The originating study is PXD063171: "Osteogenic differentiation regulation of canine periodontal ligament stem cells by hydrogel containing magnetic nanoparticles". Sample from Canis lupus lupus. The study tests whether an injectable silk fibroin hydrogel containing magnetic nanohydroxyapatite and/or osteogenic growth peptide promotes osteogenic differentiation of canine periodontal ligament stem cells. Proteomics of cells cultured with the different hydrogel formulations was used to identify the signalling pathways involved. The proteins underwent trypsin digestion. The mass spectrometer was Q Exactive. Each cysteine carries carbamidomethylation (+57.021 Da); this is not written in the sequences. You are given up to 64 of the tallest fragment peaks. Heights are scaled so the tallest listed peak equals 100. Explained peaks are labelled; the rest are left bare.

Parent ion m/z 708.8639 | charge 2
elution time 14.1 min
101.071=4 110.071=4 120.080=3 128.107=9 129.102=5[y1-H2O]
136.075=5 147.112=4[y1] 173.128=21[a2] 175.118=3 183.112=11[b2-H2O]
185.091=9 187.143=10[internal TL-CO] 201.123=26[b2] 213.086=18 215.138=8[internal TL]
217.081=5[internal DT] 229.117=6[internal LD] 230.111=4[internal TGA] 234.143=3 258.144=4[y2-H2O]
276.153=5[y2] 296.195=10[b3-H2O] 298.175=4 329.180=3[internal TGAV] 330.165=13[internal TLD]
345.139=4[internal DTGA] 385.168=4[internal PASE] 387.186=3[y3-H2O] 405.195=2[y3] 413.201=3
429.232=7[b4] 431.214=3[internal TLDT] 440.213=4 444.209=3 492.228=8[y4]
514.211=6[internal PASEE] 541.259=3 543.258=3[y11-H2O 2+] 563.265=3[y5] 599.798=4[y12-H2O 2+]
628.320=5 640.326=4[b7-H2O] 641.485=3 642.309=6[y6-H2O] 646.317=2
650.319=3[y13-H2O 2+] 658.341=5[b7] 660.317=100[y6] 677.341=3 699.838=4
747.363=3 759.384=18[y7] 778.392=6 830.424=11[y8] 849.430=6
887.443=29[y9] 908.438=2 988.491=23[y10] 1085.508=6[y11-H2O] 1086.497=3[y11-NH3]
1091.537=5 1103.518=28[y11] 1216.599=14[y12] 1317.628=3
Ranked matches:
  VTLDTGAVPASEEK - almost certain
Formula: C60H101N15O24
Theoretical neutral mass: 1415.7144 Da
Precursor mass error: -0.8 ppm
Matched intensity: 79%
Backbone bonds with an ion: 12 of 13
Observed mass: 1415.713 Da
Stretches of unproven order: V1-T2